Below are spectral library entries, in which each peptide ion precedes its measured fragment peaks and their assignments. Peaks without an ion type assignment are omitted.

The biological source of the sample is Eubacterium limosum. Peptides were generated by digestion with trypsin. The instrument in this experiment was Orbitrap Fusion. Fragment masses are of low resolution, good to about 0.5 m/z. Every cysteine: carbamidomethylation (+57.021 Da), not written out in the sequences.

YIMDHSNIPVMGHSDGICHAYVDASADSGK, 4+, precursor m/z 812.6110
- 630.91 (16) <y18+++>
- 635.42 (20) <y7>
- 722.51 (39) <b19+++>
- 746.39 (100) <b20+++>
- 748.56 (14) <b13++>
- 750.42 (34) <y8>
- 751.38 (14) <y8 isotope>
- 759.00 (62) <y22+++>
- 776.06 (17) <y15++>
- 833.72 (23) <y16++ or b22+++>
- 849.56 (48) <y9 or b15++>
- 872.09 (41) <b23+++>
- 877.09 (28) <y17++>
- 934.80 (12) <b17++>
- 945.70 (16) <y18++>
- 974.32 (57) <y19++ or b8>
- 986.75 (39) <b27+++>
- 991.50 (50) <y28+++>
- 1012.55 (53) <y10>
- 1013.53 (31) <y10 isotope>
- 1014.73 (50) <b18++>
- 1039.70 (25) <y20++>
- 1083.51 (38) <y11>
- 1084.58 (14) <y11 isotope>
- 1137.80 (30) <y22++>
Assignment confidence: 0.99